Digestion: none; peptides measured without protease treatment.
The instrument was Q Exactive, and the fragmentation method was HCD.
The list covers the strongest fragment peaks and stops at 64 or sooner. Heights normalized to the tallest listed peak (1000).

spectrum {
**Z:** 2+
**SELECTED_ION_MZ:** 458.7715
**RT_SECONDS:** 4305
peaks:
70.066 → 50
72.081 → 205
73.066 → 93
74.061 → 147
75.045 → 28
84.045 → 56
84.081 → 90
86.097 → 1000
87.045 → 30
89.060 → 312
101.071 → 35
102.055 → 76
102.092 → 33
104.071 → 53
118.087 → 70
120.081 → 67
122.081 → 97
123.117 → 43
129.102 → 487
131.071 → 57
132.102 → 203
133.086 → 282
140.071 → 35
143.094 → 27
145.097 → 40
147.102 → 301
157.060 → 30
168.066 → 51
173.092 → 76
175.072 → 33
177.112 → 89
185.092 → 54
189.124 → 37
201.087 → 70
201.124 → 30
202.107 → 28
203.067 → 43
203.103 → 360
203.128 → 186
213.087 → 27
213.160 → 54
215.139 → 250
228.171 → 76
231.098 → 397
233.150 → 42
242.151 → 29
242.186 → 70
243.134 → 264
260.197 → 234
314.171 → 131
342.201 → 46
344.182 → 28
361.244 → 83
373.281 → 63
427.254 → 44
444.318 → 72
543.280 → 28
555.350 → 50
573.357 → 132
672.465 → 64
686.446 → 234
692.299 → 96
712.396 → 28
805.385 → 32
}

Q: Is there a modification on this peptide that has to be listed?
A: No modifications to list.

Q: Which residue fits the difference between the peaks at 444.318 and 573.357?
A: Observed difference: 129.039. Matching residue: glutamate (E). Residue mass: 129.043.

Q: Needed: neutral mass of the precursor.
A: 915.528 Da, i.e. (m/z − 1.00728) × 2.

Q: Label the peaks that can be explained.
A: [(74.061, "a1"), (84.045, "imm(E-H2O)"), (84.081, "imm(K-NH3)"), (86.097, "imm(L/I)"), (102.055, "imm(E)"), (132.102, "y1"), (203.103, "a2"), (213.087, "b2-H2O"), (231.098, "b2"), (242.186, "y2-H2O"), (260.197, "y2"), (314.171, "internal IEA"), (344.182, "b3"), (373.281, "y3"), (427.254, "internal IEAL"), (444.318, "y4"), (555.350, "y5-H2O"), (573.357, "y5"), (686.446, "y6")]

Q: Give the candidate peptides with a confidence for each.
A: TEIEALKL 0.99

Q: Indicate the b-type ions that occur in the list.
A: b2 and b3.

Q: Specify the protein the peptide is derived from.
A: Merlin (NF2, P35240), residues 544 to 551.

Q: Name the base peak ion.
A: Identity of m/z 86.097: imm(L/I) - the immonium ion of leucine or isoleucine.

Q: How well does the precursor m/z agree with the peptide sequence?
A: The calculated m/z equals 458.7711; accordingly, the error equals +0.8 ppm.